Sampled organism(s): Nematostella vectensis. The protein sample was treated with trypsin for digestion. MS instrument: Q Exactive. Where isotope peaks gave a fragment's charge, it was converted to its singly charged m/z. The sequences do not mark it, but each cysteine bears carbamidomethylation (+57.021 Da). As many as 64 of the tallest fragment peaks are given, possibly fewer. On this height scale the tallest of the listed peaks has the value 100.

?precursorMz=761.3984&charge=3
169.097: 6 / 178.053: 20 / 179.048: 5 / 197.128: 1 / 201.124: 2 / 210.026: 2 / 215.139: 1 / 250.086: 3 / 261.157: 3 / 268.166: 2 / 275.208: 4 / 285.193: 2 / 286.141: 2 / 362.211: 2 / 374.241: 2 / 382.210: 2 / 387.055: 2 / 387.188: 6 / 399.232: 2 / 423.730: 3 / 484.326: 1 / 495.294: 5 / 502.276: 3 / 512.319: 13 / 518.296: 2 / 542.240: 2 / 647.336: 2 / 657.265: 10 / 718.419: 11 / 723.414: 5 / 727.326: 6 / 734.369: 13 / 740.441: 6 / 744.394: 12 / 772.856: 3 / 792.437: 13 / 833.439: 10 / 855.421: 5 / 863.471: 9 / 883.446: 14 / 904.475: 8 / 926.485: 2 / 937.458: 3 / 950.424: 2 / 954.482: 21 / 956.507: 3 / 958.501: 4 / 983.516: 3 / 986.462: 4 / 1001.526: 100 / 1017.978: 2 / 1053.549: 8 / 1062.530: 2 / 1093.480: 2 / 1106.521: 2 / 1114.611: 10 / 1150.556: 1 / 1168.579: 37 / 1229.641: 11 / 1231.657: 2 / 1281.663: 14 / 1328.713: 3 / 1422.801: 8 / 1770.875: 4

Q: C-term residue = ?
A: That is lysine (K).

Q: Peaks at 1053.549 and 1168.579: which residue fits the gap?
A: The two peaks differ by 115.030; this matches aspartate (D), residue mass 115.027.

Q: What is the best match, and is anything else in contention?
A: KGVNLPNCAVDLPAVSEQDKK
Confidence: confident

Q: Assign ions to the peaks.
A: y2 at 275.208 | y4 at 518.296 | y5 at 647.336 | y6 at 734.369 | y7 at 833.439 | y8 at 904.475 | y9 at 1001.526 | y10 at 1114.611 | y11 at 1229.641 | y12 at 1328.713 | y16 at 1770.875 | b3 at 285.193 | b4 at 399.232 | b5 at 512.319 | b7 at 723.414 | b7++ at 362.211 | b8 at 883.446 | b9 at 954.482 | b10 at 1053.549 | b11 at 1168.579 | b12 at 1281.663 | y9-H2O at 983.516 | b2-NH3 at 169.097 | b3-NH3 at 268.166 | b4-NH3 at 382.210 | b5-NH3 at 495.294 | b9-NH3 at 937.458 | a5 at 484.326 | a9 at 926.485 | internal-AVD at 286.141 | internal-AVSE at 387.188 | internal-PNCAV at 542.240 | internal-PNCAVD at 657.265

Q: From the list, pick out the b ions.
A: b3, b4, b5, b7, b8, b9, b10, b11 and b12.

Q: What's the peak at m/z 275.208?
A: The ion y2 accounts for m/z 275.208: the last 2 residues (KK), charge 1+.

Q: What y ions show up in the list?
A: y2, y4, y5, y6, y7, y8, y9, y10, y11, y12 and y16.